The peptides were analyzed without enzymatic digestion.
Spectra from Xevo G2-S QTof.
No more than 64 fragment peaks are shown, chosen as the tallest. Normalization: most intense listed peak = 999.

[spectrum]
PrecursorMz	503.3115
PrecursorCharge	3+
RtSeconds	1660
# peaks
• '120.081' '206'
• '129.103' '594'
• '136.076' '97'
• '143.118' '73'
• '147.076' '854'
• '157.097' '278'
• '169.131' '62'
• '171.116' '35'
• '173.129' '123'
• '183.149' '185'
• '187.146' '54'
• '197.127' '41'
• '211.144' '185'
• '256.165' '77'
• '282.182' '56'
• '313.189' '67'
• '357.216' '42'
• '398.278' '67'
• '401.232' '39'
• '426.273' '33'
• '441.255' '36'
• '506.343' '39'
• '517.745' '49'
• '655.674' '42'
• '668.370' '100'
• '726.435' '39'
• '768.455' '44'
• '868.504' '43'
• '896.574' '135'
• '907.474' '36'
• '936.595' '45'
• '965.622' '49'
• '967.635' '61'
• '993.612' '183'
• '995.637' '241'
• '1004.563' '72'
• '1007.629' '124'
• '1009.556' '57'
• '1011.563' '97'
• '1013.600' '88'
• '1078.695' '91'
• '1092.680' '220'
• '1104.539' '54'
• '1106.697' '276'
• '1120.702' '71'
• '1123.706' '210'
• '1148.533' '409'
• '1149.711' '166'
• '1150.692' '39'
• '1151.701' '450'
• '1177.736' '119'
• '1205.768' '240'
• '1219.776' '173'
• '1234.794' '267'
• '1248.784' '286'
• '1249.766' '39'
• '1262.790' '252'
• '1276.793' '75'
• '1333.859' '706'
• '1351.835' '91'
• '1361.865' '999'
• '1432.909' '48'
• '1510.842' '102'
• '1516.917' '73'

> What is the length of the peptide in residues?
The peptide has 16 residues.

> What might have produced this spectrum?
GVVGIKVDKGVVPLAG, confident, 99%

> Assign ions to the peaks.
m/z 129.103: a(2)
m/z 143.118: internal GI-CO
m/z 147.076: y(2)
m/z 157.097: b(2)
m/z 169.131: internal VP-CO
m/z 171.116: internal GI
m/z 183.149: internal PL-CO
m/z 197.127: internal VP
m/z 211.144: internal PL
m/z 256.165: b(3)
m/z 282.182: internal PLA
m/z 313.189: b(4)
m/z 357.216: y(4)
m/z 398.278: a(5)
m/z 426.273: b(5)
m/z 768.455: b(8)
m/z 896.574: b(9)
m/z 1151.701: b(12)
m/z 1177.736: y(12)-H2O
m/z 1234.794: y(13)-H2O
m/z 1248.784: b(13)
m/z 1333.859: y(14)-H2O
m/z 1351.835: y(14)
m/z 1361.865: b(14)
m/z 1432.909: b(15)

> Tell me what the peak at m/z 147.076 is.
You are looking at y(2) at m/z 147.076, which corresponds to the last 2 residues (AG), charge 1+.

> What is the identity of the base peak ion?
The m/z 1361.865 peak is b(14), meaning the first 14 residues (GVVGIKVDKGVVPL), charge 1+.